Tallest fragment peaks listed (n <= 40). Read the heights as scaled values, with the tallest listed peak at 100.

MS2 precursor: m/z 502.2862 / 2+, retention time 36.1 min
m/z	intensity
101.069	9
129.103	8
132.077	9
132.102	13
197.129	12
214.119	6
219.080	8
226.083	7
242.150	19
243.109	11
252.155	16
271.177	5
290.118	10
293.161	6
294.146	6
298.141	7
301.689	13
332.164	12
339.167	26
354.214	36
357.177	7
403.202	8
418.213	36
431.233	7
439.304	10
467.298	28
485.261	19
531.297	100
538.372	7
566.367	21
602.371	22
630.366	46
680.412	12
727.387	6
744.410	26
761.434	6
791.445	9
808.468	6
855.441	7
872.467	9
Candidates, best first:
* KAAM[Oxidation]IVNQL: confident
PTMs: oxidation on M4 | Molecular formula: C43H78N12O13S | Mass error: +4.6 ppm | Explained intensity: 73% | Residues whose order the peaks leave open: K1-A3
Annotated peaks: b5 = 531.297, b6 = 630.366, b4 = 418.213, b4-CH4SO = 354.214, b5-CH4SO = 467.298, b7 = 744.410, a6 = 602.371, b6-CH4SO = 566.367, y2-H2O = 242.150, y1 = 132.102, AM[Oxidation]I internal = 332.164, b7-CH4SO = 680.412, NQ internal = 243.109, AAM[Oxidation] internal = 290.118, b8 = 872.467, AAM[Oxidation]I internal = 403.202, AM[Oxidation] internal = 219.080, y3-NH3 = 357.177, b8-NH3 = 855.441, AM[Oxidation]IV internal = 431.233, b7-NH3 = 727.387, VN internal = 214.119, b8-CH4SO = 808.468, b3 = 271.177

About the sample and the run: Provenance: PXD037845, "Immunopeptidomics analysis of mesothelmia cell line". Sample: Homo sapiens. Keep in mind that nobody digested this sample with a protease before measuring it. Analysis was carried out on Orbitrap Fusion.